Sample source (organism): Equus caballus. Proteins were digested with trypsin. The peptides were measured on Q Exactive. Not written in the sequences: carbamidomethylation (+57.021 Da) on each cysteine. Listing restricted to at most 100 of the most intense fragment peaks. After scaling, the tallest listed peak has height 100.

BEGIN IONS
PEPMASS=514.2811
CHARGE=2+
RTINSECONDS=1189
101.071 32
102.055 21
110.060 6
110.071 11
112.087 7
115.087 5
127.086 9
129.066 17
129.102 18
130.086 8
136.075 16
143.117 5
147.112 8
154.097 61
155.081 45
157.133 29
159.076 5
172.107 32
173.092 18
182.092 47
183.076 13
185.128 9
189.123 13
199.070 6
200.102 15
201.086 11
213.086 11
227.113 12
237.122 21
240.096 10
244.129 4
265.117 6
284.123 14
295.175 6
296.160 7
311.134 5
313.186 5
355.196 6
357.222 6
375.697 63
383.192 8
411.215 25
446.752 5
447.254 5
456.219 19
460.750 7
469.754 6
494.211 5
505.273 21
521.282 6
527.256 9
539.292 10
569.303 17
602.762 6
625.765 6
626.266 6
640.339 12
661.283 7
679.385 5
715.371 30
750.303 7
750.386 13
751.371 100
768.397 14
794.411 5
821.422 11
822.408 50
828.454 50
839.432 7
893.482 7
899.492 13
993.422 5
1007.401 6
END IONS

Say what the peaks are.
189.123: y2 +VA; 715.371: y7; 828.454: y8 +I; 899.492: y9 +A; 200.102: b2 +QA; 313.186: b3 +I; 768.397: b7; 839.432: b8 +A; 469.754: b9++ +V; 182.092: b2-H2O; 183.076: b2-NH3; 295.175: b3-H2O; 296.160: b3-NH3; 383.192: b4-NH3; 539.292: b5-NH3; 750.386: b7-H2O; 751.371: b7-NH3; 375.697: b7-H2O++; 821.422: b8-H2O; 822.408: b8-NH3; 411.215: b8-H2O++; 460.750: b9-H2O++; 101.071: a1; 172.107: a2; 505.273: precursor-H2O++; 157.133: internal AI-CO; 185.128: internal AI; 213.086: internal PD; 284.123: internal PDA; 357.222: internal ISR; 456.219: internal SRPD; 112.087: imm R-NH3

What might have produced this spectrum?
QAISRPDAVA (confidence 0.99)

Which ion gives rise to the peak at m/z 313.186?
The peak at m/z 313.186 belongs to b3, i.e. the first 3 residues (QAI), charge 1+.

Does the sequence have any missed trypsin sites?
Zero missed sites.

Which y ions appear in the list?
y2, y7, y8 and y9.

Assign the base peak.
Identity of m/z 751.371: b7-NH3 - the first 7 residues (QAISRPD), charge 1+ after loss of ammonia.